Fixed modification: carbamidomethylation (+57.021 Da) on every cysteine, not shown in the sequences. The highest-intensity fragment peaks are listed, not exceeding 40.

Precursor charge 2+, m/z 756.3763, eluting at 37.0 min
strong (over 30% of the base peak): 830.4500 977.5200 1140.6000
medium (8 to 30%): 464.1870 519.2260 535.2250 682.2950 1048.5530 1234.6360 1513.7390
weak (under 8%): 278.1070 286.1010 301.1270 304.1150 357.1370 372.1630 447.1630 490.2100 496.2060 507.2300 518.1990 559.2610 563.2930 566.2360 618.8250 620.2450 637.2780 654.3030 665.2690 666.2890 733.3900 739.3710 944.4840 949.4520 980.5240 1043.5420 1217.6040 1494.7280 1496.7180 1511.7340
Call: YNWAFPAVGTVMR [0.99]
PTMs: none | Calculated mass: 1510.7391 Da | Precursor error: -0.7 ppm | Matched intensity: 67% | Cleavages seen: 6 of 12 | Organism: Periconia digitata | Observed mass: 1510.738 Da
What each peak is:
mz,ion
563.2930,y5
733.3900,y7
830.4500,y8
977.5200,y9
1048.5530,y10
1234.6360,y11
278.1070,b2
464.1870,b3
535.2250,b4
682.2950,b5
949.4520,b8
1217.6040,y11-17
447.1630,b3-17
518.1990,b4-17
665.2690,b5-17
507.2300,a4
654.3030,a5
1511.7340,p
301.1270,NW internal
372.1630,NWA internal

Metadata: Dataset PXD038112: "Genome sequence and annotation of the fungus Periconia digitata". Taxonomy: Periconia digitata. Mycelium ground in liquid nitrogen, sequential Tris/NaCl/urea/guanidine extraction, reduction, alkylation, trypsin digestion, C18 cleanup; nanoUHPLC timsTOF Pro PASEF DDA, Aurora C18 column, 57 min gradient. Experimental condition: strain: Y3 (CNCM I-4278); material: mycelium. Proteins were subjected to digestion with trypsin. Instrument: timsTOF Pro.